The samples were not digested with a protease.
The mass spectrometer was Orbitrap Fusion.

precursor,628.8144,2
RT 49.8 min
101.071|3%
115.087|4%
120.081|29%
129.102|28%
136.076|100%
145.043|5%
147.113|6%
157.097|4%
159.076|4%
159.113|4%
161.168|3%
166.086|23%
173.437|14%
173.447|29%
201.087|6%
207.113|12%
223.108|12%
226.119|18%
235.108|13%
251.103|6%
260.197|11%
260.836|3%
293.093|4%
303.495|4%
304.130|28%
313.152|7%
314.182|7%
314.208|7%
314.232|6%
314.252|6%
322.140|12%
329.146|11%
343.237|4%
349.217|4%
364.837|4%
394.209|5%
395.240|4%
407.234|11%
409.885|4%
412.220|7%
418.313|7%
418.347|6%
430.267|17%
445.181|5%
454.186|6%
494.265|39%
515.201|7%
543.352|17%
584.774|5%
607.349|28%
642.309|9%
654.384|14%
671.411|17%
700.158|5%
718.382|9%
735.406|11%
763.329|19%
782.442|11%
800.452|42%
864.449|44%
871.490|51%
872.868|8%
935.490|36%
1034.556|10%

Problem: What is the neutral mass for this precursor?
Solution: Result 1255.614 Da; calc: (m/z − 1.00728) × 2.

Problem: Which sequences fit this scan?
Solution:
1. ASYAEQLSM(ox)LK (confident)

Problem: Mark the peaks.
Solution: 101.071 is imm. Q, 129.102 is y1-18, 136.076 is imm. Y, 147.113 is y1, 159.076 is b2, 260.197 is y2, 304.130 is b3-18, 322.140 is b3, 329.146 is internal AEQ, 407.234 is y3, 430.267 is y4-64, 494.265 is y4, 543.352 is y5-64, 607.349 is y5, 671.411 is y6-64, 718.382 is y6-17, 735.406 is y6, 800.452 is y7-64, 864.449 is y7, 871.490 is y8-64, 935.490 is y8, 1034.556 is y9-64